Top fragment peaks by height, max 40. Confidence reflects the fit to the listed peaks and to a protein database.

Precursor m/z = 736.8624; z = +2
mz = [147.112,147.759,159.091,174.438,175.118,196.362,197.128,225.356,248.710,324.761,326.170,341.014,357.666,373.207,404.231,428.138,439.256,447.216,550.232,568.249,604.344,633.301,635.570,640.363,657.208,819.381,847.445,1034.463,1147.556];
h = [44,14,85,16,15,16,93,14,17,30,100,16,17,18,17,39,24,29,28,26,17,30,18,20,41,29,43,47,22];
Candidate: [Delta:H(2)C(2)]-LGELSQWWNDAK
Confidence in the match: 0.85
Modifications: an acetaldehyde adduct on the N-terminus
Calculated mass: 1471.7096 Da
Explained intensity: 54%
Backbone bonds with an ion: 7 of 11
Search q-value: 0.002
Source protein: AMPK1_CBM domain-containing protein (CELE_F46H5.7, H2L049)
Protein positions: 387-398
Taxon: Caenorhabditis elegans
Precursor neutral mass: 1471.710 Da
Peak identities: y1 (147.112) | Imm-W (159.091) | b2 (197.128) | b3 (326.170) | b4 (439.256) | y4 (447.216) | y5 (633.301) | y6 (819.381) | y8 (1034.463) | y9 (1147.556)

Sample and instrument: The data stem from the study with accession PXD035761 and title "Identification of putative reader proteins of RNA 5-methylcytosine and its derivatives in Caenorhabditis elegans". The biological source of the sample is Caenorhabditis elegans. Recorded for this sample: material: whole worm lysate, RNA bait pulldown; time: gravid adult; medium: NGM plates with E. coli HB101. Proteins were digested with trypsin. Mass spectrometer used: Q Exactive. Note that fragments of known charge are reported as if singly charged.